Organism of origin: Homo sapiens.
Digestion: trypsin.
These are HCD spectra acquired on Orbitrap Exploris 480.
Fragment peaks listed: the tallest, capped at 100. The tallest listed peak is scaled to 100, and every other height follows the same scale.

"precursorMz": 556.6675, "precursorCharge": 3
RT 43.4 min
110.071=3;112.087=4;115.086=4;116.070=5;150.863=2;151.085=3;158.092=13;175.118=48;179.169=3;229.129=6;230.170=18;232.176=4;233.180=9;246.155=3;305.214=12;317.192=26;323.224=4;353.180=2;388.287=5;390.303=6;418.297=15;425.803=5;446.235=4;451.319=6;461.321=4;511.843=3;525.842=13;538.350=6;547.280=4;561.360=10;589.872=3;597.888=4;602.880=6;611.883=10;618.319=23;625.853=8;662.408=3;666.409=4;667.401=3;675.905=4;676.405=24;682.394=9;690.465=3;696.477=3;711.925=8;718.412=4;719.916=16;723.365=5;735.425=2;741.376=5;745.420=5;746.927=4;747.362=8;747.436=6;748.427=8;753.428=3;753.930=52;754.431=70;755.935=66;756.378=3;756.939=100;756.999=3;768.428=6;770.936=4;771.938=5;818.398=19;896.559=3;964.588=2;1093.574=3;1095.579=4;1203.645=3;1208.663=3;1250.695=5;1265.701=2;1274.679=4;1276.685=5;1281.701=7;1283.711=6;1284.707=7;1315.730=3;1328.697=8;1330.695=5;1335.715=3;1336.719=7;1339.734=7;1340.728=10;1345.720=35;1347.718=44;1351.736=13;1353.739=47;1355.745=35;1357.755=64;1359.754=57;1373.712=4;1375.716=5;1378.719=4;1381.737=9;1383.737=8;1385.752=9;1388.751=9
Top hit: (tmtpro)-LK(tmtpro)AEATEAAR (confidence 99%)
Formula: C60[13C]14H128N16[15N]4O22; Theoretical neutral mass: 1666.9863 Da; Precursor error: -3.4 ppm; Intensity explained: 24%; From protein: Plectin (PLEC, Q15149); Position in protein: 2349-2358; Taxon: Homo sapiens; Observed mass: 1666.981 Da; Order not shown by the fragments: none
Ion assignments:
immonium R-NH3	112.09
y1-NH3+	158.09
y1+	175.12
y2-NH3+	229.13
y2+	246.16
intact tag	305.21
y3+	317.19
a1+	390.30
b1+	418.30
b2++	425.80
y4+	446.24
b3++	461.32
b4++	525.84
y5+	547.28
b5++	561.36
b6-H2O++	602.88
b6++	611.88
y6+	618.32
y9++	625.85
b7-H2O++	667.40
b7++	676.41
b8++	711.93
y7+	747.36
b9++	747.44
y8+	818.40
y9+	1250.70